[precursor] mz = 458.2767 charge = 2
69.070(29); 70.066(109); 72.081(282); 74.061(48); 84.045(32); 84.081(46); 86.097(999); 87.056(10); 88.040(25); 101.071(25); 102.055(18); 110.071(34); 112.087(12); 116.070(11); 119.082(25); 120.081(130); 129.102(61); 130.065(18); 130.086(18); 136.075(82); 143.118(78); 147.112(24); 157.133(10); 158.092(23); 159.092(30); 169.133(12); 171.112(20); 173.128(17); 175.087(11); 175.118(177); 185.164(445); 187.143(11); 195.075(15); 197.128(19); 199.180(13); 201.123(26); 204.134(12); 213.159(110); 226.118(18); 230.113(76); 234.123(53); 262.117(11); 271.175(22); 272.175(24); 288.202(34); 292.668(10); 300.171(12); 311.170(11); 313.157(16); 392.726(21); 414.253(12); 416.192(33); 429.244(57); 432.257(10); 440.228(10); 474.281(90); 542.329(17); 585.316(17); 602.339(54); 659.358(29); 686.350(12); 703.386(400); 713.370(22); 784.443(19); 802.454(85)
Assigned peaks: 175.118 y1 +R, 288.202 y2 +I, 474.281 y3 +W, 602.339 y4 +Q, 703.386 y5 +T, 802.454 y6 +V, 213.159 b2 +IV, 158.092 y1-NH3, 271.175 y2-NH3, 585.316 y4-NH3, 784.443 y6-H2O, 392.726 y6-H2O++, 185.164 a2, 173.128 VT-CO internal, 201.123 VT internal, 230.113 TQ internal, 272.175 WI-CO internal, 300.171 WI internal, 416.192 TQW internal, 72.081 Imm-V, 74.061 Imm-T, 84.045 Imm-Q-NH3, 86.097 Imm-L/I, 101.071 Imm-Q, 112.087 Imm-R-NH3, 159.092 Imm-W
Proposed sequence: IVTQWIR
Assignment confidence: 0.90
Molecular formula: C43H70N12O10
Share of listed intensity explained: 73%
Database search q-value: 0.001
Protein match: Prolyl 4-hydroxylase alpha subunit domain-containing protein (PHATRDRAFT_42426, B7FR90)
Position in protein: 423-429
Species: Phaeodactylum tricornutum
Observed mass: 914.539 Da
Residues whose order the peaks leave open: none

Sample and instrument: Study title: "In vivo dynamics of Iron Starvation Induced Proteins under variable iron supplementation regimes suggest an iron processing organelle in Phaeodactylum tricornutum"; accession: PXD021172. Organism: Phaeodactylum tricornutum. Sample conditions: material: cells. Peptides were produced with trypsin as the protease. Mass spectrometer used: Q Exactive Plus.